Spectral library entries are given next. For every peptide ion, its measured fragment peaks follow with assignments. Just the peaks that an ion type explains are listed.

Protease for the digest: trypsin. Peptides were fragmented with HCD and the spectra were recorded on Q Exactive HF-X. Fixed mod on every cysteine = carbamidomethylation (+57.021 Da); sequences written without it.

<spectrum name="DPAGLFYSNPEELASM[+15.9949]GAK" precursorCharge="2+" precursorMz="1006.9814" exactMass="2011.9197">
<mass>120.083 129.104 136.078 141.104 147.115 169.099 185.095 213.090 226.122 242.153 266.117 275.175 284.128 318.185 323.139 339.207 341.150 422.214 426.240 436.225 454.236 486.280 509.246 516.286 573.313 580.284 583.297 601.306 629.370 693.372 736.379 764.372 822.413 833.396 851.405 947.435 949.469 965.447 984.512 997.973 998.470 1048.511 1098.554 1162.555 1185.591 1249.590 1348.660 1412.654 1495.728 1559.727 1729.837</mass>
<RelativeIntensity>100 45 60 54 62 82 128 162 118 59 118 119 234 77 90 204 894 78 447 68 999 109 272 85 128 247 48 710 57 137 63 406 86 65 149 55 41 109 276 40 60 768 96 268 222 494 225 462 172 370 54</RelativeIntensity>
<ion>"immonium F" "y(1)-H2O" "immonium Y" "PA-CO internal" "y(1)" "PA internal" "a(2)" "b(2)" "PAG internal" "AGL internal" "b(3)-H2O" "y(3)" "b(3)" "GLF internal" "b(4)-H2O" "PAGL internal" "b(4)" "y(4)" "a(5)" "b(5)-H2O" "b(5)" "PAGLF internal" "y(5)" "y(6)-CH4SO" "a(6)" "y(6)" "b(6)-H2O" "b(6)" "y(7)-CH4SO" "y(7)" "a(7)" "b(7)" "y(8)" "b(8)-H2O" "b(8)" "b(9)-H2O" "y(18)++" "b(9)" "y(10)-CH4SO" "prec-H2O++" "prec-NH3++" "y(10)" "y(11)-CH4SO" "y(11)" "y(12)-CH4SO" "y(12)" "y(13)-CH4SO" "y(13)" "y(14)-CH4SO" "y(14)" "y(16)"</ion>
</spectrum>
Confidence: high, 99%

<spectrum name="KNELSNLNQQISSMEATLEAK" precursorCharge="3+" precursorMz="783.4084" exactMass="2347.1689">
<mass>101.073 129.104 147.115 201.126 218.153 243.112 329.185 347.198 371.171 372.193 460.284 485.278 512.763 521.276 561.333 572.313 576.794 585.306 632.371 686.356 761.414 799.440 892.455 913.487 979.489 1001.517 1066.522 1152.572 1169.604 1179.607 1307.671</mass>
<RelativeIntensity>186 280 117 91 174 109 96 125 87 74 116 176 125 272 139 88 151 223 199 187 297 243 208 203 312 83 999 114 190 321 77</RelativeIntensity>
<ion>"immonium Q" "y(1)-H2O" "y(1)" "y(2)-NH3" "y(2)" "NQ internal" "y(3)-H2O" "y(3)" "NQQ internal" "b(3)" "y(4)" "b(4)" "b(9)-NH3++" "b(9)++" "y(5)" "b(5)" "b(10)-NH3++" "b(10)++" "y(6)" "b(6)" "y(7)" "b(7)" "y(8)" "b(8)" "y(9)" "b(18)++" "y(10)" "b(10)-NH3" "b(10)" "y(11)" "y(12)"</ion>
</spectrum>
Confidence: high, 99%